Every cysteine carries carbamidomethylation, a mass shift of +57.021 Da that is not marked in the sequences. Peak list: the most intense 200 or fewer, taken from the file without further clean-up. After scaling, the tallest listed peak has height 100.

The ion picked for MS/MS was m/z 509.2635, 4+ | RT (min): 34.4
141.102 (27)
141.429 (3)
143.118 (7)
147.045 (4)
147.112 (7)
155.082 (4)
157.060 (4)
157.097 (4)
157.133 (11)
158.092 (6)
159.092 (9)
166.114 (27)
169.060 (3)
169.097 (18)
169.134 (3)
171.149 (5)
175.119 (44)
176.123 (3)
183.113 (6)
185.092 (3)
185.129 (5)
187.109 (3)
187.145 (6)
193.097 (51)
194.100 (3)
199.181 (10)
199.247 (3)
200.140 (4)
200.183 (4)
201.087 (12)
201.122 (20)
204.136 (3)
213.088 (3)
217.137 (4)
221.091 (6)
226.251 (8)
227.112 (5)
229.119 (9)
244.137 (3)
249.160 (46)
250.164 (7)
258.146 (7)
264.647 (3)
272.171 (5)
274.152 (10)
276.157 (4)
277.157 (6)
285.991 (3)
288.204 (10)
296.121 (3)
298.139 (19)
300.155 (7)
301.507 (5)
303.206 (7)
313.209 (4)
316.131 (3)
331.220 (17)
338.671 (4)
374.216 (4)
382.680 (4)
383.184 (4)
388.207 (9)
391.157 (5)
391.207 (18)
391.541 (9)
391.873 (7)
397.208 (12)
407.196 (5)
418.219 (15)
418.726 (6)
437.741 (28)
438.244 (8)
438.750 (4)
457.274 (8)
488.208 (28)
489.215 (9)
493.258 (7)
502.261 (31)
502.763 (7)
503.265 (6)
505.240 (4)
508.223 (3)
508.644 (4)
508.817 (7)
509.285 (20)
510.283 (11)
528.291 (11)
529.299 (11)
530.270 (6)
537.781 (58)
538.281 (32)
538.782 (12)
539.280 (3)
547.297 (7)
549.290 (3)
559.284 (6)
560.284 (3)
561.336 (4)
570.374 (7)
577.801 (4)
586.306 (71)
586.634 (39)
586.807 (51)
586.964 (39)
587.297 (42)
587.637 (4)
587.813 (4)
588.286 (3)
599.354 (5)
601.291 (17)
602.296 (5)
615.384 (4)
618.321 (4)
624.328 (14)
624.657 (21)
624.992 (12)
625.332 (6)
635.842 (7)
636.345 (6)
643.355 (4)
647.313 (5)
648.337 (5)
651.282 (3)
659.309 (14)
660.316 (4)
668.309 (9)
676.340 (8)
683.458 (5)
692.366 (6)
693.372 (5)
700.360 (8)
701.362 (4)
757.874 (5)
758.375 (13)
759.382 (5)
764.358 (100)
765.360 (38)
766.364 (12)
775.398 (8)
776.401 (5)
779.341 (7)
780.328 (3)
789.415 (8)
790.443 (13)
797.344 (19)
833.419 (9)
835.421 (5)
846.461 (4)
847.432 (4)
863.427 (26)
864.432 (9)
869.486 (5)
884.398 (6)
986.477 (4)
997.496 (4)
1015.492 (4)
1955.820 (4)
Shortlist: {"YLSREDVPAEVVESERR": "very high"}
Mass error: +3.5 ppm | Intensity explained: 59% | Protein match: Elongation factor Ts (tsf, A0ABY6ICE8) | Protein positions: 195-211 | Observed mass: 2033.025 Da | Residues the ladder does not order: S3-R4, E5-D6, S14-E15
What each peak is: 141.102 [internal PA-CO] | 158.092 [y1-NH3] | 166.114 [y2^2] | 169.097 [internal PA] | 175.119 [y1] | 176.123 [y1 13C] | 183.113 [internal LS-H2O] | 201.087 [internal AE] | 201.122 [internal LS] | 229.119 [internal EV] | 249.160 [a2] | 250.164 [a2 13C] | 274.152 [y4^2] | 277.157 [b2] | 298.139 [internal PAE] | 300.155 [internal AEV] | 313.209 [y2-H2O] | 331.220 [y2] | 338.671 [y5^2] | 382.680 [b6^2] | 388.207 [y6^2] | 391.207 [y10^3] | 391.541 [y10^3 13C] | 391.873 [y10^3 13C2] | 397.208 [internal VPAE] | 437.741 [y7^2] | 438.244 [y7^2 13C] | 488.208 [internal SRED] | 489.215 [internal SRED 13C] | 493.258 [y8-H2O^2] | 502.261 [y8^2] | 502.763 [y8^2 13C] | 503.265 [y8^2 13C2] | 530.270 [y4-NH3] | 537.781 [y9^2] | 538.281 [y9^2 13C] | 538.782 [y9^2 13C2] | 539.280 [y9^2 13C3] | 547.297 [y4] | 577.801 [y10-NH3^2] | 586.306 [y10^2] | 586.807 [y10^2 13C] | 624.328 [y16^3] | 624.657 [y16^3 13C] | 624.992 [y16^3 13C2] | 625.332 [y16^3 13C3] | 635.842 [y11^2] | 636.345 [y11^2 13C] | 659.309 [y5-NH3] | 660.316 [y5-NH3 13C] | 676.340 [y5] | 757.874 [y13^2] | 758.375 [y6-NH3] | 759.382 [y6-NH3 13C] | 764.358 [b6] | 765.360 [b6 13C] | 766.364 [b6 13C2] | 775.398 [y6] | 776.401 [y6 13C] | 863.427 [b7] | 864.432 [b7 13C]

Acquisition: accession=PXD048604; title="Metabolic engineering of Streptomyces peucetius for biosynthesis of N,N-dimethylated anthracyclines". The sample was prepared from Streptomyces peucetius subsp. caesius. The sample was digested using trypsin. The instrument in this experiment was Q Exactive HF; ions were fragmented by HCD.